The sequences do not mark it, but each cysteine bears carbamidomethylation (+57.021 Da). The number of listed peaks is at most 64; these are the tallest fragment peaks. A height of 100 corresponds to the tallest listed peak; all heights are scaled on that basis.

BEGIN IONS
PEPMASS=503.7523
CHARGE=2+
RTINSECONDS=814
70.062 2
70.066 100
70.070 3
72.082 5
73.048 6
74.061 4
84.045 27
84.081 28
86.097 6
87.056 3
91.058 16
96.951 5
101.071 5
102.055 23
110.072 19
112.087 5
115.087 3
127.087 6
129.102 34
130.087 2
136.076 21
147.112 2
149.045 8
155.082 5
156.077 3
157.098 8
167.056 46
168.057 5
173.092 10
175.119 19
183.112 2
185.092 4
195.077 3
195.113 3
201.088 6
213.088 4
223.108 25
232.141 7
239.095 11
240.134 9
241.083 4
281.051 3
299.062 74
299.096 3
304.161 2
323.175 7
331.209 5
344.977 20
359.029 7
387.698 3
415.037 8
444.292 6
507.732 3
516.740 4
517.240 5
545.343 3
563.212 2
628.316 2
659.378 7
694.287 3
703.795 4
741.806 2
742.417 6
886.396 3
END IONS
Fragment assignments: [(175.119, "y1+"), (232.141, "y2+"), (331.209, "y3+"), (444.292, "y4+"), (545.343, "y5+"), (659.378, "y6+"), (201.088, "b2+"), (563.212, "b5+"), (742.417, "y7-CH4SO+"), (173.092, "a2+"), (72.082, "immonium V"), (74.061, "immonium T"), (84.045, "immonium E-H2O"), (86.097, "immonium L/I"), (87.056, "immonium N"), (102.055, "immonium E"), (112.087, "immonium R-NH3")]
Call: AEM[Oxidation]NTLVGR (prob. 90%)
Modified residues: oxidation on M3
Molecular formula: C40H71N13O15S
Calculated monoisotopic mass: 1005.4913 Da
Precursor mass error: -1.3 ppm
Backbone bonds with an ion: 7 of 8
Precursor neutral mass: 1005.490 Da
Stretches of unproven order: A1-E2

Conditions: Proteins were subjected to digestion with trypsin. Dissociation method: HCD.